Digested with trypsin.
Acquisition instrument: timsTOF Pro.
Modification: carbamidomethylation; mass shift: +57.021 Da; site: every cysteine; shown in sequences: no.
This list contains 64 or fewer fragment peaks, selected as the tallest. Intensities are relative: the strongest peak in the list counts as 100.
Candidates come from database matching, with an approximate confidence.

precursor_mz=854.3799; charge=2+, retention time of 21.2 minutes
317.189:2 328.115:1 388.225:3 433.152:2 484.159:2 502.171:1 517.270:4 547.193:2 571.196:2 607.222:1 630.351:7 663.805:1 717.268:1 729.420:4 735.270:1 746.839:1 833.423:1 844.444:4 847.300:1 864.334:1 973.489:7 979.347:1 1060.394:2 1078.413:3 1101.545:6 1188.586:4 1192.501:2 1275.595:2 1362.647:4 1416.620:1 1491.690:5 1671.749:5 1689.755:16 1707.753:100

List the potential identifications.
ESESSSQEDVLEAAAR, almost certain, 99%

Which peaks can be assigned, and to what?
317.189 y3 | 328.115 b3-H2O | 388.225 y4 | 433.152 b4 | 502.171 b5-H2O | 517.270 y5 | 607.222 b6 | 630.351 y6 | 717.268 b7-H2O | 729.420 y7 | 735.270 b7 | 844.444 y8 | 847.300 b8-NH3 | 864.334 b8 | 973.489 y9 | 979.347 b9 | 1060.394 b10-H2O | 1078.413 b10 | 1101.545 y10 | 1188.586 y11 | 1275.595 y12 | 1362.647 y13 | 1491.690 y14 | 1707.753 precursor